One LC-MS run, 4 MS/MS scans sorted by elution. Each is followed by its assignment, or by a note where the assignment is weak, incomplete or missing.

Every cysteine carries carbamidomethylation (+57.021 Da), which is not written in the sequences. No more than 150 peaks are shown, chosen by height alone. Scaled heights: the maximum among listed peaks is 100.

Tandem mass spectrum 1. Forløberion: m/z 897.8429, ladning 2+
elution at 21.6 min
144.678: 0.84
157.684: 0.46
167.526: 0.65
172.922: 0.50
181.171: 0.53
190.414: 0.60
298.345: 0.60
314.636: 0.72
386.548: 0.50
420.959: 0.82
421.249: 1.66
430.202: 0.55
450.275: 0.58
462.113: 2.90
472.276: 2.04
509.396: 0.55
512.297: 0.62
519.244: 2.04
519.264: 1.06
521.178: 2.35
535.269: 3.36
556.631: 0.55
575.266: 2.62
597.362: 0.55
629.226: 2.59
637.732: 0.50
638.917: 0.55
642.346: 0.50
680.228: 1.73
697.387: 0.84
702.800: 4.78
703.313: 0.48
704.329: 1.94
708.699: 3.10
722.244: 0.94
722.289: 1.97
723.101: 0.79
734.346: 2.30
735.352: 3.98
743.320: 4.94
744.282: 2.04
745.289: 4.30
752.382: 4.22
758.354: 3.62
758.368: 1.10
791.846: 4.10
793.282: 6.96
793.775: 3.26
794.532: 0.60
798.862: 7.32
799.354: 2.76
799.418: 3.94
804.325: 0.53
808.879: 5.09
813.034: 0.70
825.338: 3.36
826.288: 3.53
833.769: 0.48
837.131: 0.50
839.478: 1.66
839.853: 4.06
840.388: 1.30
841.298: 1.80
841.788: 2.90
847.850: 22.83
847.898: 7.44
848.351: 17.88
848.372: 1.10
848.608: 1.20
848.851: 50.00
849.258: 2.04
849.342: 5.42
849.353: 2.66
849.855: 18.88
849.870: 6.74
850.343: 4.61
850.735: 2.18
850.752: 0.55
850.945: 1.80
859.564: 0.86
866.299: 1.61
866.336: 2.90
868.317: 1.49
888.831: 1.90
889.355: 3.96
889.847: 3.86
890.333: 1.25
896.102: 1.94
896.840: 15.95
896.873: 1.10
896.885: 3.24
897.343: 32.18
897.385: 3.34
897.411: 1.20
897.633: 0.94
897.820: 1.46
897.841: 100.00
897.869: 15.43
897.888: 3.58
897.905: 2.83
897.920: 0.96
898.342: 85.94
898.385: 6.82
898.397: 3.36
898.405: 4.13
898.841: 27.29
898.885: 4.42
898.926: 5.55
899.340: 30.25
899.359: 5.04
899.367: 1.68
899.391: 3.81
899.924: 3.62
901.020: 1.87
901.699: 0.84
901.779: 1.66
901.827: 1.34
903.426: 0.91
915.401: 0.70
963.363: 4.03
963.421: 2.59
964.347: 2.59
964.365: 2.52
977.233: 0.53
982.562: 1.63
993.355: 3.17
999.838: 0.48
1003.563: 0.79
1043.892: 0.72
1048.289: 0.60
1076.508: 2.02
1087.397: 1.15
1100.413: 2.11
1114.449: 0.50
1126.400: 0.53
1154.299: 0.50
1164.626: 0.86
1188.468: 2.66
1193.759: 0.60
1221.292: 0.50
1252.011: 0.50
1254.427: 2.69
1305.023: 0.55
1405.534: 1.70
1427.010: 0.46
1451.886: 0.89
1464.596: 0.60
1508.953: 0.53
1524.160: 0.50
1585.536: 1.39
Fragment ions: 897.84 p(2+), 848.85 p-H3PO4(2+), 963.36 y7, 462.11 internal-SMY[+79.9663], 849.35 p-H3PO4(2+) 13C, 964.37 y7 13C, 521.18 y3, 734.35 b7-H3PO4, 1100.41 y8, 888.83 p-H2O(2+), 841.30 y13(2+), 1405.53 b12, 866.30 y6
Peptide: LPSSET[+79.9663]HPEESMY[+79.9663]K - 70% / LPS[+79.9663]SETHPEESMY[+79.9663]K - 10% / LPSS[+79.9663]ETHPEESMY[+79.9663]K - 10%
The peaks do not settle the modification site.
Taxon: Homo sapiens

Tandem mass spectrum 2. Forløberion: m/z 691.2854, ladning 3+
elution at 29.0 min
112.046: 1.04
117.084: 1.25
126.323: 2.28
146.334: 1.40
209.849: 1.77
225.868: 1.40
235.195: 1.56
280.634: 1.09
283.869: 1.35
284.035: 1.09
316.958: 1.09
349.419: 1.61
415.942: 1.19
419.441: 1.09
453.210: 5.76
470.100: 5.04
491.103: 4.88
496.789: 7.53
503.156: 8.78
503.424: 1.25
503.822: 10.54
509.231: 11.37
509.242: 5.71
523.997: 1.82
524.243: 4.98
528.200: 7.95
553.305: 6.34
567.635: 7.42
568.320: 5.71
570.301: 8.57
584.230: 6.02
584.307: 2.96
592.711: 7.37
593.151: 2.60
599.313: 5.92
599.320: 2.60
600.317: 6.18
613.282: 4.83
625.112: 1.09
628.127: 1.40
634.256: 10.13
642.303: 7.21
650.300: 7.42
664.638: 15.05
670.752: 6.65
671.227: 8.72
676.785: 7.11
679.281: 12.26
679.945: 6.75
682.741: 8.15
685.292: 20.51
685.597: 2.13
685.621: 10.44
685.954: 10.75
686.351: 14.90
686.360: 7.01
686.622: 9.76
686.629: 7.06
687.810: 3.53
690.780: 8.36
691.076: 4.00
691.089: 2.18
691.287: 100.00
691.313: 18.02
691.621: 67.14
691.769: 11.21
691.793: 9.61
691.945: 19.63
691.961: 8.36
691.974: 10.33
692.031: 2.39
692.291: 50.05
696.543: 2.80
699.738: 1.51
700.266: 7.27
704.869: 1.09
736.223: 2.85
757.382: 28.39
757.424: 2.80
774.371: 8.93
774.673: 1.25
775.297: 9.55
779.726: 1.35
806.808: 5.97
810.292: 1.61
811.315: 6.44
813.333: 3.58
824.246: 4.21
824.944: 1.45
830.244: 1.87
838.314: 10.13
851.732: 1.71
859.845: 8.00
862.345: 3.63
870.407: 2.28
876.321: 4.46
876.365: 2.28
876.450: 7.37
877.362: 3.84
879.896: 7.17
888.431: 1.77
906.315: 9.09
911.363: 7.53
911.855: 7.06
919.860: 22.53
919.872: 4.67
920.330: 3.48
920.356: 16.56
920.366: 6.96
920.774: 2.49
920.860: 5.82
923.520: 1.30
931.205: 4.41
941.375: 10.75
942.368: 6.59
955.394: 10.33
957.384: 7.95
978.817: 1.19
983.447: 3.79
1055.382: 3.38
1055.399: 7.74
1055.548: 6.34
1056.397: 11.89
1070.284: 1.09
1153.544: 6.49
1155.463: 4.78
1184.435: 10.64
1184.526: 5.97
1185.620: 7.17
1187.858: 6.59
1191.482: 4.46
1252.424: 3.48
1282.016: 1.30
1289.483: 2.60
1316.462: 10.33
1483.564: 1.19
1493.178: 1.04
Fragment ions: 691.29 p(3+), 691.62 p(3+) 13C, 757.38 y7, 919.86 b14(2+), 685.29 p-H2O(3+), 920.36 b14(2+) 13C, 686.35 y6, 685.95 p-H2O(3+) 13C2, 1184.44 b8, 685.62 p-H2O(3+) 13C, 528.20 b7(2+), 911.36 b14-NH3(2+), 592.71 b8(2+), 811.32 b5, 599.31 y5, 920.86 b14(2+) 13C2, 453.21 internal-SHLD, 509.24 y9(2+), 862.35 b13(2+), 1055.38 b7, 870.41 y8-H2O, 888.43 y8
Peptide: YRTFY[+79.9663]EDEMASHLDSK - 85% / Y[+79.9663]RTFYEDEMASHLDSK - 15%
The peaks do not settle the modification site.
Modified residues: phosphorylation on Y5
Cleavages seen: 8 of 15
Taxon: Homo sapiens

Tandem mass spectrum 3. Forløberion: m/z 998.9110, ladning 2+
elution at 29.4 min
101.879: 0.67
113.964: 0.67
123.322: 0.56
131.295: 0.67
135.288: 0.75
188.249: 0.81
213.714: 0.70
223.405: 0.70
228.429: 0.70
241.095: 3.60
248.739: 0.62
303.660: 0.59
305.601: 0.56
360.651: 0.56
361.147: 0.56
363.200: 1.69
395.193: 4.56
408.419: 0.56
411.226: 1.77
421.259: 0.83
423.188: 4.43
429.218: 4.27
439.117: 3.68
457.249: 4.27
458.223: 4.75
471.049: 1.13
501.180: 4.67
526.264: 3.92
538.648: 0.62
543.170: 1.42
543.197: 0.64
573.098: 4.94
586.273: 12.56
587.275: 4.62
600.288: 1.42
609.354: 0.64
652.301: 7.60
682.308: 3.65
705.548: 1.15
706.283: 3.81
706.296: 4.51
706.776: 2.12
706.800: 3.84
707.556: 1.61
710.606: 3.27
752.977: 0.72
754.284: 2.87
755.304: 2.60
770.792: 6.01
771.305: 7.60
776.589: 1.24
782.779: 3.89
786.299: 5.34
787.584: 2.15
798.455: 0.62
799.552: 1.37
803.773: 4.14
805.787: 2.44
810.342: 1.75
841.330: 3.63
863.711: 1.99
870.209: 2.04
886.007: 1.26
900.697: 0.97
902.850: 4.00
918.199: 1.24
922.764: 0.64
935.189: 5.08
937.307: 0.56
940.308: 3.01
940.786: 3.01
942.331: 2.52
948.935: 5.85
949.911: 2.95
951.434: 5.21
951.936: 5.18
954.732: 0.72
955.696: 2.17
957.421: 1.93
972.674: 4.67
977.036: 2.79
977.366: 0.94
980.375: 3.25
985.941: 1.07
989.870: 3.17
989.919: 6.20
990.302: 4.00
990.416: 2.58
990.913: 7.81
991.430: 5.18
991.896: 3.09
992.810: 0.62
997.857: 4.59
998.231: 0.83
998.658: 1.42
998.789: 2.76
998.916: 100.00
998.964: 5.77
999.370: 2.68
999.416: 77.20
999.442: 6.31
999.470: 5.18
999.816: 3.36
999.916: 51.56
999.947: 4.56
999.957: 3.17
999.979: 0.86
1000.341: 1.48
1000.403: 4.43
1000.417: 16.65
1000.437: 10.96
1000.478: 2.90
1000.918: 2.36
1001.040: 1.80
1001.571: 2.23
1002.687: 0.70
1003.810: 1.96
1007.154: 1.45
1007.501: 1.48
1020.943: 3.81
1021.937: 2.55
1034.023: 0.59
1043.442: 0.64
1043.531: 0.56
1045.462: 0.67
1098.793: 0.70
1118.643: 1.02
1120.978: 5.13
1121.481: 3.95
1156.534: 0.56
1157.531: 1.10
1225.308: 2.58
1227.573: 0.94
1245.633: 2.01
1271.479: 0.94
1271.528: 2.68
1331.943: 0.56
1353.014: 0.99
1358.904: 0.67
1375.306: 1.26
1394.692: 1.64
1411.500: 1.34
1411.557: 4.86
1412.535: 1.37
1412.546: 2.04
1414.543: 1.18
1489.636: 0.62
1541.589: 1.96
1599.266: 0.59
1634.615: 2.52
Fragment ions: 998.92 p(2+), 999.42 p(2+) 13C, 586.27 b5, 989.92 p-H2O(2+), 1411.56 y12, 587.28 b5 13C, 526.26 y4, 706.28 y12(2+), 990.42 p-H2O(2+) 13C, 1634.62 b14, 363.20 y3
Peptide: LDVEEPDSANS[+79.9663]SFYSTR - 35% / LDVEEPDSANSS[+79.9663]FYSTR - 30% / LDVEEPDS[+79.9663]ANSSFYSTR - 15% / LDVEEPDSANSSFY[+79.9663]STR - 5%
The peaks do not settle the modification site.
Taxon: Homo sapiens

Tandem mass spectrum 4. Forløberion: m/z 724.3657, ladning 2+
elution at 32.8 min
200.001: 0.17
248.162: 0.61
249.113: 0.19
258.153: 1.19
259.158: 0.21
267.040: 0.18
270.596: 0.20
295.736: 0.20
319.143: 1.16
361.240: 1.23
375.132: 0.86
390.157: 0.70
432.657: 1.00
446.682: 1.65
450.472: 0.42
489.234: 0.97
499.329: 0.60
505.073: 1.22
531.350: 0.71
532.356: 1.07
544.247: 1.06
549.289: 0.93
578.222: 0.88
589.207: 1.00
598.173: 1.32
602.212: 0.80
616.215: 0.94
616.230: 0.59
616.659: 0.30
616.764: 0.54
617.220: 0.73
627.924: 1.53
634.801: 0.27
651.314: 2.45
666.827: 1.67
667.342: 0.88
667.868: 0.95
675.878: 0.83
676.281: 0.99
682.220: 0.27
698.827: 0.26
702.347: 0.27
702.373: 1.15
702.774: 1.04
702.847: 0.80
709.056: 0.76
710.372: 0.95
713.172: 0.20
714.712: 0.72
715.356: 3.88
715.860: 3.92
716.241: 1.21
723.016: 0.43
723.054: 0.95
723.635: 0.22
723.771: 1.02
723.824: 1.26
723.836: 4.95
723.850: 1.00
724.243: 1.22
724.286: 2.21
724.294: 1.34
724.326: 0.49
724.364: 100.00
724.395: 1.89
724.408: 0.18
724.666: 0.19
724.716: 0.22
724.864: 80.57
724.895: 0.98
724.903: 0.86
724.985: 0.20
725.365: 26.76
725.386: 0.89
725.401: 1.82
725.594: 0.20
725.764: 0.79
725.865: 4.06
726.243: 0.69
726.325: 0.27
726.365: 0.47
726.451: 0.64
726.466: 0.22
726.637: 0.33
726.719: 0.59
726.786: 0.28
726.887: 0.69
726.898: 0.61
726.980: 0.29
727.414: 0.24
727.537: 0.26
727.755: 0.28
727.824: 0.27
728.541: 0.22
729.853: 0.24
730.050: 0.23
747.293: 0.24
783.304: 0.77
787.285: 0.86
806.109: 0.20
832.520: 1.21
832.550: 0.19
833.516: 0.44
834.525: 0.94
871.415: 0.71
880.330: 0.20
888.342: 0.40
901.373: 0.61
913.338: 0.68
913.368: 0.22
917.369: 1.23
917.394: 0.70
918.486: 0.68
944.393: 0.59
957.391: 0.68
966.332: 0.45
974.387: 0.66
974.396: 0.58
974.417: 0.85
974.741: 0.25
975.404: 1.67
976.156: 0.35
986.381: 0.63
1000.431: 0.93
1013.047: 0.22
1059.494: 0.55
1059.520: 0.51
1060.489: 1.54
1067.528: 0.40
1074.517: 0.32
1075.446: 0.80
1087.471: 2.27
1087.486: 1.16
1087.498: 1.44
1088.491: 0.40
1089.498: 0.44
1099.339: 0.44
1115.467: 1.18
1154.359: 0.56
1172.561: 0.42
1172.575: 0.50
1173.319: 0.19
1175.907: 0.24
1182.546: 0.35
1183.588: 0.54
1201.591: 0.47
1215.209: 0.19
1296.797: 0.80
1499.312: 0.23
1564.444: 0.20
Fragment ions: 724.36 p(2+), 715.86 p-NH3(2+), 715.36 p-H2O(2+), 651.31 b11(2+), 361.24 y3, 917.37 b7, 832.52 y8, 258.15 b2, 1087.49 b9, 544.25 b9(2+), 616.22 b4, 531.35 y5, 957.39 b8-NH3, 248.16 y2, 974.40 b8, 1059.49 a9, 833.52 y8 13C, 1089.50 b9 13C2, 1172.56 y10-H2O, 1088.49 b9 13C, 1182.55 b10-H2O, 259.16 b2 13C
Peptide: TRY[+79.9663]DTSLGLLTK - 99%
Modified residues: phosphorylation on Y3
Cleavages seen: 7 of 11

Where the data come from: The sample comes from Homo sapiens. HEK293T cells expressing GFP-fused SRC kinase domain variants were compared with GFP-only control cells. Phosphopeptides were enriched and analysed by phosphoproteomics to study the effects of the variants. Conditions of this sample: strain: HEK293T; material: cell lysate; extract: TiO2 phosphopeptide enrichment. Digestion enzyme: trypsin.